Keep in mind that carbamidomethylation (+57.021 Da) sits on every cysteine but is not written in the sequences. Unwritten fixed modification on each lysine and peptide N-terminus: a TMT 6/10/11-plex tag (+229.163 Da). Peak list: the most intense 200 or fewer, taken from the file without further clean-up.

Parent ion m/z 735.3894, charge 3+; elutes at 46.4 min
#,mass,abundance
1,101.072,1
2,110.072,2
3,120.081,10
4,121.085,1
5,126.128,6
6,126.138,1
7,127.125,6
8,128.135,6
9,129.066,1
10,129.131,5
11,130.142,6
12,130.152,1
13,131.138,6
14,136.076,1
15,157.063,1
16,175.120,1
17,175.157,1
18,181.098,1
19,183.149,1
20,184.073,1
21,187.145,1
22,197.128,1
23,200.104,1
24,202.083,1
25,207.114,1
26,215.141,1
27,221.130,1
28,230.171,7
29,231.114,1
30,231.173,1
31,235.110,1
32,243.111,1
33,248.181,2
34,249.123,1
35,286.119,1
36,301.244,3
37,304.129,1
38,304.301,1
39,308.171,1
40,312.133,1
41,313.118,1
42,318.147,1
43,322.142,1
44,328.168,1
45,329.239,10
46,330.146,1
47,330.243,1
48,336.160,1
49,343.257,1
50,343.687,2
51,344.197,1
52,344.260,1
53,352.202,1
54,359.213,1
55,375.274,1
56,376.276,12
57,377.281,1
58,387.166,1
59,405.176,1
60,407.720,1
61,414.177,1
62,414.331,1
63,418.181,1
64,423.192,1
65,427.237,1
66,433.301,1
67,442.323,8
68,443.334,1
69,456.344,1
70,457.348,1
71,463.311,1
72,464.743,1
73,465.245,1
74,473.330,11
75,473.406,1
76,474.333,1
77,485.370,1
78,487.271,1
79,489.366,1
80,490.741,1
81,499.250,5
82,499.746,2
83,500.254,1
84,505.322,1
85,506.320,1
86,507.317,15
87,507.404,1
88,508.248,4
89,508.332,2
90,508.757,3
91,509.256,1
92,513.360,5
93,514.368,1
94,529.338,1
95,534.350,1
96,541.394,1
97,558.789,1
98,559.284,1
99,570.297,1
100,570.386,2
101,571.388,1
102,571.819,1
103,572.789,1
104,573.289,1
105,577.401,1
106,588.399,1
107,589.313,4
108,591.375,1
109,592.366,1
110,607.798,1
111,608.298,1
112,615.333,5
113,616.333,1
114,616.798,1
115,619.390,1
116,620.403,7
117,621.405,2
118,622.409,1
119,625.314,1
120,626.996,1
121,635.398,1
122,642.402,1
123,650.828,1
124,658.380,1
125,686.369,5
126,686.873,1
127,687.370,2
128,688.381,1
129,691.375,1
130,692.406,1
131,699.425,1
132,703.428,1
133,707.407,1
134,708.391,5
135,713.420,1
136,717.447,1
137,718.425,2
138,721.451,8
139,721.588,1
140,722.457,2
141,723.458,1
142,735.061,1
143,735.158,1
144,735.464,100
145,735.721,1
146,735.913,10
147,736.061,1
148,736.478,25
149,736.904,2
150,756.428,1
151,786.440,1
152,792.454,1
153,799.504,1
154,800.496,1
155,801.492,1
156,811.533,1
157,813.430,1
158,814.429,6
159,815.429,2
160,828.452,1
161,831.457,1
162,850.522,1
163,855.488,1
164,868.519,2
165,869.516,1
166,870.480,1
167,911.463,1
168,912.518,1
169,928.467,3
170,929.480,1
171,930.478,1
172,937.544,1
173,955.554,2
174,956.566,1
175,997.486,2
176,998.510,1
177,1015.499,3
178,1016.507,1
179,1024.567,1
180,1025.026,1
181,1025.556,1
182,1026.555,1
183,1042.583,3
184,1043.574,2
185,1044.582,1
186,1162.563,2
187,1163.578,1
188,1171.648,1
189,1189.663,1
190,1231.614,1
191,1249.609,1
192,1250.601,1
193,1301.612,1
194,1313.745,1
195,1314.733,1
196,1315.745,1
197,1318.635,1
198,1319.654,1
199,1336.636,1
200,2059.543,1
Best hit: EQQAQNSFSSFTLMK
Probability: 99%
Not ruled out: -
Modifications: only the fixed ones
Elemental formula: C91[13C]8H156N22[15N]2O30S
Calculated monoisotopic mass: 2203.1349 Da
Error: +5.2 ppm
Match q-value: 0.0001
Order taken from the database: none
Peak identities:
376.276  y(1)+
507.317  y(2)+
620.403  y(3)+
721.451  y(4)+
868.519  y(5)+
955.554  y(6)+
1042.583  y(7)+
1189.663  y(8)+
359.213  b(1)+
487.271  b(2)+
615.333  b(3)+
686.369  b(4)+
814.429  b(5)+
928.467  b(6)+
1015.499  b(7)+
1162.563  b(8)+
1249.609  b(9)+
1336.636  b(10)+
937.544  y(6)-H2O+
1024.567  y(7)-H2O+
1025.556  y(7)-NH3+
1171.648  y(8)-H2O+
997.486  b(7)-H2O+
1318.635  b(10)-H2O+
184.073  int NS-H2O
187.145  int TL-CO
197.128  int TL-H2O
200.104  int QA
202.083  int NS
207.114  int SF-CO
215.141  int TL
221.130  int FT-CO
231.114  int FT-H2O
235.110  int SF
243.111  int QN
249.123  int FT
304.129  int SFS-H2O
322.142  int SFS
101.072  Q immonium
120.081  F immonium
230.171  whole tag
126.128  reporter
127.125  reporter
128.135  reporter
129.131  reporter
130.142  reporter
131.138  reporter
121.085  F immonium iso1
231.173  whole tag iso1
377.281  y(1)+ iso1
616.333  b(3)+ iso1
621.405  y(3)+ iso1
622.409  y(3)+ iso2
687.370  b(4)+ iso1
722.457  y(4)+ iso1
723.458  y(4)+ iso2
815.429  b(5)+ iso1
869.516  y(5)+ iso1
956.566  y(6)+ iso1
1016.507  b(7)+ iso1
1026.555  y(7)-NH3+ iso1

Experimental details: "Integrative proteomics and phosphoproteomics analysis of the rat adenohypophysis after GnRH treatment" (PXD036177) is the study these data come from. Taxon: Rattus norvegicus. Recorded for this sample: material: adenohypophysis; multiplexed conditions: negative control and GnRH (gonadorelin) treated. Peptides were produced with trypsin as the protease. Spectra were acquired by HCD fragmentation; the instrument was Q Exactive HF.